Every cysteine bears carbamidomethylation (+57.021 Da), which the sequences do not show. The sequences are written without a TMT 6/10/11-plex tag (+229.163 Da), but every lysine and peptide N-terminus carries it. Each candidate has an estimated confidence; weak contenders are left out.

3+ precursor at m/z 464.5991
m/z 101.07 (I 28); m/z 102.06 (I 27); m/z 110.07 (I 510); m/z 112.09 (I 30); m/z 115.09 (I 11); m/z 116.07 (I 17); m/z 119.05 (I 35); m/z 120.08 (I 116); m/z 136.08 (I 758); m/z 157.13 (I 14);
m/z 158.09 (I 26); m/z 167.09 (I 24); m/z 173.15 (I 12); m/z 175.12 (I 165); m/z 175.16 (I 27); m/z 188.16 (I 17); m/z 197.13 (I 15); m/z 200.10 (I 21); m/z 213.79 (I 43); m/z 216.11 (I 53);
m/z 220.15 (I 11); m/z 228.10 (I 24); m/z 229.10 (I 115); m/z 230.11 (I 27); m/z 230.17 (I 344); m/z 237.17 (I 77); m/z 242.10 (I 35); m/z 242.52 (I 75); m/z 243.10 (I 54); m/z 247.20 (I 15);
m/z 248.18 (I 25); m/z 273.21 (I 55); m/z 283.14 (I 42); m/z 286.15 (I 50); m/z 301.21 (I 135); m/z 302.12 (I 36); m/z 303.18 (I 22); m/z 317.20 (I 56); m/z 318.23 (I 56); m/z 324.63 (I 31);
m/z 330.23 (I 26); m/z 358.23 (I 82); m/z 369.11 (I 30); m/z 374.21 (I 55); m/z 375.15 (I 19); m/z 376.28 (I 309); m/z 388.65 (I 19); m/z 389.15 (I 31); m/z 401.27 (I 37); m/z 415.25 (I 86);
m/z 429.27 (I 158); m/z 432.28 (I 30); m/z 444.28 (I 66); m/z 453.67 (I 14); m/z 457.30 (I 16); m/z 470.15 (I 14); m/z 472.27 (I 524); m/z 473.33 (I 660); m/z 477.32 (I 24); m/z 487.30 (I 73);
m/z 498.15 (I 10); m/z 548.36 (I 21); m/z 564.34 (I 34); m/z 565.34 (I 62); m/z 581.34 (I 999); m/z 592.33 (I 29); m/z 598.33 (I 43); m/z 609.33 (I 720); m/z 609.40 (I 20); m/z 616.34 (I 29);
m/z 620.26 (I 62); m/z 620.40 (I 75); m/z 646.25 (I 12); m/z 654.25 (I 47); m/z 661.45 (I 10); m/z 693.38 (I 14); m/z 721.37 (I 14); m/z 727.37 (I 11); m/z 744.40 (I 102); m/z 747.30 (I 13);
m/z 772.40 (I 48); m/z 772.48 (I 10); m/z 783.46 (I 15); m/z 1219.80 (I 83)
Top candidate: QGGHYFPK
Chance of being right: 99%
Competing matches: none
Modifications: only the fixed ones | Explained intensity: 69% | Bonds covered: 7 of 7 | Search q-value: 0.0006 | Protein: Glycine amidinotransferase, mitochondrial (GATM, P50440) | Position in protein: 110-117 | Residues the ladder does not order: none
Peak annotations: [(101.07, "imm. Q"), (110.07, "imm. H"), (120.08, "imm. F"), (136.08, "imm. Y"), (230.17, "intact tag"), (237.17, "y2++"), (330.23, "a1"), (358.23, "b1"), (376.28, "y1"), (415.25, "b2"), (444.28, "a3"), (472.27, "b3"), (473.33, "y2"), (581.34, "a4"), (609.33, "b4"), (620.40, "y3"), (744.40, "a5"), (772.40, "b5"), (783.46, "y4")]

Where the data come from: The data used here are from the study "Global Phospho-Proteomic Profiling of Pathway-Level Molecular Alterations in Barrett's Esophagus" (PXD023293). The analysed material came from Homo sapiens. Peptides were generated by digestion with trypsin. Instrument: Q Exactive HF-X. The software merged each recognised isotope cluster into one peak at charge 1.